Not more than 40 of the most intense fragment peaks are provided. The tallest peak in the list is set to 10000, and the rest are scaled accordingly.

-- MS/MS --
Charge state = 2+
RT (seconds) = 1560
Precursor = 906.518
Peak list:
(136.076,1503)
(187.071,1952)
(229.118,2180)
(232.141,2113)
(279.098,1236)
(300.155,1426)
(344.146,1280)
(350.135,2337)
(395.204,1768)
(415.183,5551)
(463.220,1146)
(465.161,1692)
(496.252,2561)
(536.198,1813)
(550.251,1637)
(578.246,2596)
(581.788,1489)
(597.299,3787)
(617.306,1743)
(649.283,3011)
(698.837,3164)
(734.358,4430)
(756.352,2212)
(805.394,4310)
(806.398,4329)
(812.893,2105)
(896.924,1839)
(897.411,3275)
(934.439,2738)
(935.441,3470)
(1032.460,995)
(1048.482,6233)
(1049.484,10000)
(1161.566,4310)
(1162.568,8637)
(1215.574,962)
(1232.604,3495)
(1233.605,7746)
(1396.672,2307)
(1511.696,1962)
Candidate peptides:
  IDFKVDKTGIVHAAIGK - toss-up
Measured neutral mass: 1811.021 Da
Peak identities:
* 229.118 = b2
Another precursor seems to contribute: ADIDYALNEAHTTYGR (2+), giving b2 187.071, y2 232.141, b3 300.155, y3 395.204, b4 415.183, y4 496.252, b5 578.246, y5 597.299, b6 649.283, y6 734.358, y7 805.394, y8 934.439, y9 1048.482, y10 1161.566, y11 1232.604

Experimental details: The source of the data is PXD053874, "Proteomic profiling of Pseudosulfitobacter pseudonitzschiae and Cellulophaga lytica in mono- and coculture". Species listed for the study: Cellulophaga lytica and Pseudosulfitobacter pseudonitzschiae. Sample details: material: cells from agar colonies; medium: RMAR agar (1.2% agar). Proteolysis: trypsin. Instrument and fragmentation method: Orbitrap Exploris 480, HCD.